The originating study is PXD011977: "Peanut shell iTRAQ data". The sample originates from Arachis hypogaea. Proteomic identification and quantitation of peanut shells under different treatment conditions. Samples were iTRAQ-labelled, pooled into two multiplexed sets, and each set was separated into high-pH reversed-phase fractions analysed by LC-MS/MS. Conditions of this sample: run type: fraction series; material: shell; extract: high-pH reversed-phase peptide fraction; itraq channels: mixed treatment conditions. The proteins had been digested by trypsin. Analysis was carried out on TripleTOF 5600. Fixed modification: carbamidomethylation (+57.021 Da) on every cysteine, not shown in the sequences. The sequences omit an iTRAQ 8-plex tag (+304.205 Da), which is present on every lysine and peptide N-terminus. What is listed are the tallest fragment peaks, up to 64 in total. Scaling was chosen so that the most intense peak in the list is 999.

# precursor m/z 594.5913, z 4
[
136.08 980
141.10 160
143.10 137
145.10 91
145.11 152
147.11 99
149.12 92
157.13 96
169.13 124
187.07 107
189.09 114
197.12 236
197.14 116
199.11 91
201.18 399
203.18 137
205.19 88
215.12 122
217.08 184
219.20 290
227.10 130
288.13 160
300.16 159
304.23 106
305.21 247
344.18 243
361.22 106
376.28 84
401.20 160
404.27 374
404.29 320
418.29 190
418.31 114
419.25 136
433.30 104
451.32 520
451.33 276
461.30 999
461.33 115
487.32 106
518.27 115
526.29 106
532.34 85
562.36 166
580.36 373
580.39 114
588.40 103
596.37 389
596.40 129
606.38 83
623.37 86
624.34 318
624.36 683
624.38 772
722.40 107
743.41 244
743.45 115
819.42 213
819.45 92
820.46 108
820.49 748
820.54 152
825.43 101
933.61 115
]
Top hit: VGYPVITDALDALYEK
Certainty: 0.90
Modified residues: only the fixed ones
Precursor mass error: +4.9 ppm
Matched intensity: 42%
Protein's organism: Arachis hypogaea
Identified fragments:
136.08 → imm. Y
376.28 → a1
404.27 → b1
433.30 → a2
451.32 → y1
461.30 → b2
526.29 → PVITD internal
562.36 → y2-H2O
580.36 → y2
596.37 → a3
624.36 → b3
743.41 → y3
819.45 → y12-NH3²⁺
820.49 → b5